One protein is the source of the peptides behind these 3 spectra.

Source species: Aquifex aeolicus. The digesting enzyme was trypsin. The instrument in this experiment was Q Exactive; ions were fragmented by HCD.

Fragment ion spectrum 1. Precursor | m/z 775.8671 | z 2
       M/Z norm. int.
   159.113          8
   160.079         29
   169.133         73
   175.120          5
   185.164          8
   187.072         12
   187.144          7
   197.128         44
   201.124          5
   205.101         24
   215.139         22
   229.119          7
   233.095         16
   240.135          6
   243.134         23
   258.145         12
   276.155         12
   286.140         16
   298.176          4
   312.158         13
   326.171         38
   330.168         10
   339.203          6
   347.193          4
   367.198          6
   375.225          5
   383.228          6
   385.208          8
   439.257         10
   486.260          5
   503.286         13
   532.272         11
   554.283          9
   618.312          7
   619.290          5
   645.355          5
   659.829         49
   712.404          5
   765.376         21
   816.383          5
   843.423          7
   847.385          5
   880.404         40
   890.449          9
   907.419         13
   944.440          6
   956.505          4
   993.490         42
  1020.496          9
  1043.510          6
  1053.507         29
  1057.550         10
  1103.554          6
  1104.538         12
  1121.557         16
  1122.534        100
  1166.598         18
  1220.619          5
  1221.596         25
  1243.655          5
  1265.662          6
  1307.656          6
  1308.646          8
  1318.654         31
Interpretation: MTPVELDFDQVEK (90%)
Peak assignments: 169.133: internal PV-CO, 197.128: internal PV, 201.124: internal VE-CO, 205.101: a(2), 215.139: internal EL-CO, 229.119: internal VE, 233.095: b(2), 243.134: internal EL, 258.145: y(2)-H2O, 276.155: y(2), 298.176: internal TPV, 326.171: internal PVE, 375.225: y(3), 439.257: internal PVEL, 486.260: y(4)-NH3, 503.286: y(4), 554.283: internal PVELD, 618.312: y(5), 659.829: y(11) 2+, 765.376: y(6), 880.404: y(7), 993.490: y(8), 1122.534: y(9), 1221.596: y(10), 1318.654: y(11)

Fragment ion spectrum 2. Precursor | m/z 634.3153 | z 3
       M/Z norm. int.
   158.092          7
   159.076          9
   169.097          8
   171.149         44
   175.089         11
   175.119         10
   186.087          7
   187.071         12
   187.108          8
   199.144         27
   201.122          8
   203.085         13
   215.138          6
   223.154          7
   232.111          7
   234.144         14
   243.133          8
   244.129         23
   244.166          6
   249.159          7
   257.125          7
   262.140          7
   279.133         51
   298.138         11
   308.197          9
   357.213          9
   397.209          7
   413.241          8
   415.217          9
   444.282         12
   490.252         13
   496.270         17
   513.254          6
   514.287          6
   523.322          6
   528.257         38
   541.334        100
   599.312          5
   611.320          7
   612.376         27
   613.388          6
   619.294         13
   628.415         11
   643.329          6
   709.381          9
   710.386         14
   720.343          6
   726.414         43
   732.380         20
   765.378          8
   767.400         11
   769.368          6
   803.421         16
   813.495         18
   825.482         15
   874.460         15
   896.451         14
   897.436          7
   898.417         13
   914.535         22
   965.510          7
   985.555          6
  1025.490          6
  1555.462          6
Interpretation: VVESVEGDTC[Carbamidomethyl]VNAPPISK (99%)
Peak assignments: 158.092: internal NA-CO, 159.076: internal EG-CO, 169.097: internal AP, 171.149: a(2), 186.087: internal NA, 187.071: internal EG, 187.108: internal SV, 199.144: b(2), 201.122: internal IS, 234.144: y(2), 308.197: internal PPI, 397.209: b(4)-H2O, 413.241: y(8) 2+, 415.217: b(4), 444.282: y(4), 496.270: b(5)-H2O, 514.287: b(5), 523.322: y(5)-H2O, 541.334: y(5), 612.376: y(6), 643.329: b(6), 709.381: y(7)-NH3, 726.414: y(7), 825.482: y(8), 898.417: b(9)-H2O

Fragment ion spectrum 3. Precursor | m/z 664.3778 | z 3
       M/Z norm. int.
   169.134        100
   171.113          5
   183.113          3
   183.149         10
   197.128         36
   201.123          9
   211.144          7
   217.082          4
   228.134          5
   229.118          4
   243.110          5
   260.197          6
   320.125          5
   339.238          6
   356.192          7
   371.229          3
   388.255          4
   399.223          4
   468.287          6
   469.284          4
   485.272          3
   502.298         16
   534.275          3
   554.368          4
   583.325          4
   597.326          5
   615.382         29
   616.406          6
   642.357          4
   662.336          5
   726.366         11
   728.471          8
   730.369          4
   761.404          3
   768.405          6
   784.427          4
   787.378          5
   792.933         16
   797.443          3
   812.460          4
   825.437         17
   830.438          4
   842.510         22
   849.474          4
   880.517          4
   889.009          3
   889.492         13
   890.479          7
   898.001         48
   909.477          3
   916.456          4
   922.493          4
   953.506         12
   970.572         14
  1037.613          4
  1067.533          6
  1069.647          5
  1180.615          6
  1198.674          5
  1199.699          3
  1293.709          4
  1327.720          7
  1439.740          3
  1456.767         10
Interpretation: PVPLKEEEVQNILNQIK (99%)
Peak assignments: 169.134: a(2), 183.149: internal PL-CO, 197.128: b(2), 201.123: internal EV-CO, 211.144: internal PL, 228.134: internal VQ, 229.118: internal EV, 243.110: internal QN, 260.197: y(2), 339.238: internal PLK, 356.192: internal QNI, 371.229: y(3)-NH3, 388.255: y(3), 485.272: y(4)-NH3, 502.298: y(4), 597.326: internal PLKEE, 615.382: y(5), 726.366: internal PLKEEE, 728.471: y(6), 784.427: y(13)-NH3 2+, 792.933: y(13) 2+, 842.510: y(7), 849.474: y(14) 2+, 889.492: y(15)-NH3 2+, 898.001: y(15) 2+, 922.493: b(8), 970.572: y(8), 1198.674: y(10), 1327.720: y(11), 1439.740: y(12)-NH3, 1456.767: y(12)

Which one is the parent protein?
Transcription termination/antitermination protein NusG (nusG, O67757).

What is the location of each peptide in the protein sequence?
VVESVEGDTCVNAPPISK (95-112), PVPLKEEEVQNILNQIK (169-185), MTPVELDFDQVEK (235-247).

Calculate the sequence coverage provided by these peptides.
Covered residues: 48/248 (19%).